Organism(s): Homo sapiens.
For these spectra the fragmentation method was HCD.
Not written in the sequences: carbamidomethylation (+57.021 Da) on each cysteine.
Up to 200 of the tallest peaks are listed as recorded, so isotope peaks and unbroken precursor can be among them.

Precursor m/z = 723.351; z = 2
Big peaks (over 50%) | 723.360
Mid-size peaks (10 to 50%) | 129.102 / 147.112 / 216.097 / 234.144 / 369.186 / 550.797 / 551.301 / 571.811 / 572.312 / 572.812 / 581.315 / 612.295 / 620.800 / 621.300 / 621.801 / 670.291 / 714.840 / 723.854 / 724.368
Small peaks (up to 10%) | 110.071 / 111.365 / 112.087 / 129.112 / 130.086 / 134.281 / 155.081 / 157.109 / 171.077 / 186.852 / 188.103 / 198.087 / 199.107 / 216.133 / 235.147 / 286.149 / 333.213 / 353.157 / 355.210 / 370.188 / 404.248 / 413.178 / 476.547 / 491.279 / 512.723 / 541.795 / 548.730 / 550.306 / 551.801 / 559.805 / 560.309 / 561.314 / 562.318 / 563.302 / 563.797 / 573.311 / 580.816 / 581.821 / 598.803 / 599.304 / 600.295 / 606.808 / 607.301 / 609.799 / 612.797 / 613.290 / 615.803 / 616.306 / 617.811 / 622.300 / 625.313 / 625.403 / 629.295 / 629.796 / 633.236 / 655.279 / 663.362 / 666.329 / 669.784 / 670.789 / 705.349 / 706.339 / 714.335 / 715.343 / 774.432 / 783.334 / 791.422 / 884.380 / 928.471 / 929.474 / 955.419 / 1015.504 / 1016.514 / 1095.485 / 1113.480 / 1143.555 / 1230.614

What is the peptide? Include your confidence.
NTSQSHQTASAVSK
Certainty: near certain

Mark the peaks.
110.071,H immonium
129.102,y1-H2O
130.086,y1-NH3
147.112,y1
188.103,a2
198.087,b2-H2O
216.097,b2
216.133,y2-H2O
234.144,y2
235.147,y2 isotope
333.213,y3
353.157,QSH internal
404.248,y4
413.178,b4-H2O
491.279,y5
512.723,b10-H2O++
548.730,b11-NH3++
562.318,y6
606.808,y12-H2O++
607.301,y12-NH3++
615.803,y12++
616.306,y12++ isotope
655.279,b6
663.362,y7
666.329,y13++
714.335,parent-H2O++
714.840,parent-NH3++
715.343,parent-NH3++ isotope
783.334,b7
791.422,y8
884.380,b8
928.471,y9
929.474,y9 isotope
955.419,b9
1015.504,y10
1016.514,y10 isotope
1095.485,b11-H2O
1113.480,b11
1143.555,y11
1230.614,y12

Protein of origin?
Arf-GAP domain and FG repeat-containing protein 1 (AGFG1, P52594), residues 300 to 313.

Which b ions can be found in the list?
b2, b6, b7, b8, b9 and b11.